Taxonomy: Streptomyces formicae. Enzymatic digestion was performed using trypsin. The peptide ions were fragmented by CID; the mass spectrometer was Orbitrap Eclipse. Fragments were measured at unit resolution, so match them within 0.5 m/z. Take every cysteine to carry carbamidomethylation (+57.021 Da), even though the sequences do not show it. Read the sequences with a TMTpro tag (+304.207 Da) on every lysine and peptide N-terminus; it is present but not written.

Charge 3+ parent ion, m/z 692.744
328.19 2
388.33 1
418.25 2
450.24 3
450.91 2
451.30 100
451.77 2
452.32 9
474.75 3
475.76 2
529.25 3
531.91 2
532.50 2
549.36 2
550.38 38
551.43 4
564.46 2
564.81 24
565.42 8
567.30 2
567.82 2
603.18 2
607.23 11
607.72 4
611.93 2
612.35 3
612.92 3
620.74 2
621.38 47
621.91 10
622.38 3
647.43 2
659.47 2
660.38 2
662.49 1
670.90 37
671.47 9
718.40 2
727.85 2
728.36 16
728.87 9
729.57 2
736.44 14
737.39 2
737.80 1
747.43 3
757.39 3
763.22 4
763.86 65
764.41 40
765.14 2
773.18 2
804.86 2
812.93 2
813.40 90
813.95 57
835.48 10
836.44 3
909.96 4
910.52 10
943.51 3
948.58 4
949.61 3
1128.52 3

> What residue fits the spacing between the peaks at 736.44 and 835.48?
Spacing 99.04 -> valine (V), residue mass 99.07.

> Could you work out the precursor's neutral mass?
2075.210 Da, found by subtracting 1.00728 from the m/z and multiplying the difference by 3.

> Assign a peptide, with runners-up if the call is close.
AIEEPVNAIVDAVK, 0.99

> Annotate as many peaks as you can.
451.30,y1
474.75,y6²⁺
529.25,b7²⁺
550.38,y2
551.43,y2 isotope
564.81,b8²⁺
612.35,b9-H2O²⁺
621.38,y3
670.90,b10²⁺
728.36,b11²⁺
736.44,y4
737.39,y4 isotope
747.43,b4
763.86,b12²⁺
813.40,b13²⁺
835.48,y5
836.44,y5 isotope
943.51,b6
948.58,y6
1128.52,b8

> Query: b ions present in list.
b4, b6, b7, b8, b10, b11, b12 and b13.

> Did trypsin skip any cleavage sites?
It has none.

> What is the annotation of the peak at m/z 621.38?
What appears at m/z 621.38 is y3, namely the last 3 residues (AVK), charge 1+.